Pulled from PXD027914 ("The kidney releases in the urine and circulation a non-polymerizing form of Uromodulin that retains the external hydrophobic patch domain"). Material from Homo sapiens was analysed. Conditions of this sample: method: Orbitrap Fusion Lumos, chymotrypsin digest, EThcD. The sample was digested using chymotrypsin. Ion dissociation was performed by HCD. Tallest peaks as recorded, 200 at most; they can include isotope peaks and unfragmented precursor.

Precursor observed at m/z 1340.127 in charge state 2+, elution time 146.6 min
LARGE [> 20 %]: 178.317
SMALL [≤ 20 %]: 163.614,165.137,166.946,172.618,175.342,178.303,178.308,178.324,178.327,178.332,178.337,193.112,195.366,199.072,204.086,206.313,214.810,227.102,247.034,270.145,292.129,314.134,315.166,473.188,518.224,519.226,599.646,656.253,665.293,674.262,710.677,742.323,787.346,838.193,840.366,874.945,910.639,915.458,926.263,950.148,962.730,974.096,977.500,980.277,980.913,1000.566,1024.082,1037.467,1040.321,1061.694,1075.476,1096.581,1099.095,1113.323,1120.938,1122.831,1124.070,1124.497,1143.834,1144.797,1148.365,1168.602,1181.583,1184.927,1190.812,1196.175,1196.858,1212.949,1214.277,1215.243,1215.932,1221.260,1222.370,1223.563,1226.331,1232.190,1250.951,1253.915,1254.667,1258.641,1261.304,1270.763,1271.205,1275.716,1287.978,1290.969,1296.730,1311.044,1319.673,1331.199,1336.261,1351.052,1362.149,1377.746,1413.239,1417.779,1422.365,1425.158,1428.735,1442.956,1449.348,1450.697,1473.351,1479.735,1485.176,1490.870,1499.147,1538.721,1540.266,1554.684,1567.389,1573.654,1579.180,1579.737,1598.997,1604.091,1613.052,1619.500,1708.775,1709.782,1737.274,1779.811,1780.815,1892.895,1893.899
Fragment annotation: y2 (292.129), y4 (518.224), y5 (665.293), y8 (1037.467), y9 (1124.497), y10 (1223.563), y12 (1450.697), y13 (1579.737), y14 (1708.775), y15 (1779.811), y16 (1892.895), b3 (315.166), b6 (674.262), b7 (787.346), b6-H2O (656.253), b14-NH3 (1538.721), internal PES (314.134), internal LDED (473.188), y4 iso1 (519.226), y14 iso1 (1709.782), y15 iso1 (1780.815), y16 iso1 (1893.899)
Assignment: SNLDEDIIAEENIVSRSEFPESW 0.99
Modified residues: none | Monoisotopic mass: 2678.2348 Da | Share of listed intensity explained: 25% | Bonds covered: 13 of 22 | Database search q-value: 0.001 | Species: Homo sapiens | Observed mass: 2678.239 Da